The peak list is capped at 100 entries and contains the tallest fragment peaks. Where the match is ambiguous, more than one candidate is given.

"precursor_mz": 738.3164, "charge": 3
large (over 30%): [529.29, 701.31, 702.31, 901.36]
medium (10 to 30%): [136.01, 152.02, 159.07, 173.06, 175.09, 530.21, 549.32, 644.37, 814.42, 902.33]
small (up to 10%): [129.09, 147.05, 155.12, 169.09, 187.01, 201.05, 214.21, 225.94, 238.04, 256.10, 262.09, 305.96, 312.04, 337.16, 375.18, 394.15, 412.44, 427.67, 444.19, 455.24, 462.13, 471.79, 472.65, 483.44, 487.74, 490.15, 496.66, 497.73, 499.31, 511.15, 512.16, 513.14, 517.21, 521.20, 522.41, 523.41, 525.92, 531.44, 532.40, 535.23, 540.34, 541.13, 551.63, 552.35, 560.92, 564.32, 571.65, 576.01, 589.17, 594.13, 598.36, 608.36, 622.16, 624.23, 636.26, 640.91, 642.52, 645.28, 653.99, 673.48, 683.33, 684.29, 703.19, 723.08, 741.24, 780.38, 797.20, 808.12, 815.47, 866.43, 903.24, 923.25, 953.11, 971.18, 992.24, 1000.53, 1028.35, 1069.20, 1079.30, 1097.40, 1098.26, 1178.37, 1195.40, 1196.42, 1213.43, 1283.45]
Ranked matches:
1) S[Phospho]SSGSEHSTEGSVSLGDGPLSR, probability 0.30
2) SS[Phospho]SGSEHSTEGSVSLGDGPLSR, probability 0.25
3) SSSGS[Phospho]EHSTEGSVSLGDGPLSR, probability 0.20
4) SSS[Phospho]GSEHSTEGSVSLGDGPLSR, probability 0.15
Source protein: La-related protein 4 (Larp4, Q8BWW4) | Position in protein: 376-397 | Precursor neutral mass: 2211.927 Da
Matched peaks, taking the likeliest candidate: [(175.09, "y1"), (262.09, "y2"), (375.18, "y3"), (455.24, "y4-NH3"), (517.21, "b6-H3PO4"), (529.29, "y5"), (530.21, "y5 isotope"), (644.37, "y6"), (645.28, "y6 isotope"), (683.33, "y7-H2O"), (701.31, "y7"), (702.31, "y7 isotope"), (741.24, "b8-H3PO4"), (814.42, "y8"), (815.47, "y8 isotope"), (901.36, "y9"), (902.33, "y9 isotope"), (1000.53, "y10"), (1028.35, "b11-H3PO4"), (1195.40, "b12-H2O"), (1196.42, "b12-H2O isotope"), (1213.43, "b12")]

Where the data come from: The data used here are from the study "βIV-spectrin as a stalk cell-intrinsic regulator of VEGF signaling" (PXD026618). The sample was obtained from Mus musculus. Conditions of this sample: material: endothelial cells; extract: phosphopeptide enrichment, TiO2. Acquisition instrument: Orbitrap Fusion Lumos. Fragment masses are of low resolution, good to about 0.5 m/z.